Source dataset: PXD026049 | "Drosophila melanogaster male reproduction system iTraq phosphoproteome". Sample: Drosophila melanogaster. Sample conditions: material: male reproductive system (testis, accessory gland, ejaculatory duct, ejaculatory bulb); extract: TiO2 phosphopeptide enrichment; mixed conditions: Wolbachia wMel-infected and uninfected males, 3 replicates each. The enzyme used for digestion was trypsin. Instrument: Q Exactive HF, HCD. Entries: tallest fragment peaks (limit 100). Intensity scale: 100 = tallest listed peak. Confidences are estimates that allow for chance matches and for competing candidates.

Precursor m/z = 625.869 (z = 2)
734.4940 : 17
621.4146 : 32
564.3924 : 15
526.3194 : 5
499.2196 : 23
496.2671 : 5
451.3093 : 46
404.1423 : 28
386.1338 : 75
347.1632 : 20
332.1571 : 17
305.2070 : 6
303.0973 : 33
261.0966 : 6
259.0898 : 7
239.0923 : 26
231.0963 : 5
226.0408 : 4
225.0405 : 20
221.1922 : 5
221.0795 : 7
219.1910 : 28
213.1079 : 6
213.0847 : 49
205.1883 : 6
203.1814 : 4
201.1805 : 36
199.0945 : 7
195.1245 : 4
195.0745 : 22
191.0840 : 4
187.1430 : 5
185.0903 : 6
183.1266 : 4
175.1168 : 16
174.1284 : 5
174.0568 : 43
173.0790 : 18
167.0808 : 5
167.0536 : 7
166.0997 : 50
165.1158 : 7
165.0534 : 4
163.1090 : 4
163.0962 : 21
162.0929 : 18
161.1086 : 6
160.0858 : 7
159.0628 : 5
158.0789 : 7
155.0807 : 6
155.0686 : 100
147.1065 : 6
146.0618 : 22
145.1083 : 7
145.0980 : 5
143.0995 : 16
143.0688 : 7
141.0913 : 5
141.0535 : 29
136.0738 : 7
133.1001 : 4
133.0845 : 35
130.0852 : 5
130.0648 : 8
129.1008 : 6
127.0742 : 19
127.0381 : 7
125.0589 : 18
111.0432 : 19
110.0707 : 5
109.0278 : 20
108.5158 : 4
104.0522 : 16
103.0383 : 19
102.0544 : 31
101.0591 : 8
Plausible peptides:
#1 [Acetyl]-METLLGIK[iTRAQ8plex] - toss-up, 50%
#2 [Acetyl]-METILGIK[iTRAQ8plex] - toss-up, 50%
These differ only by I and L, which have the same mass.
Labelled peaks (first sequence): imm. E at 102.05 | imm. M at 104.05 | a1 at 146.06 | b1 at 174.06 | b2 at 303.10 | intact tag at 305.21 | b3-H2O at 386.13 | b3 at 404.14 | y1 at 451.31 | b4-H2O at 499.22 | y2 at 564.39 | y3 at 621.41 | y4 at 734.49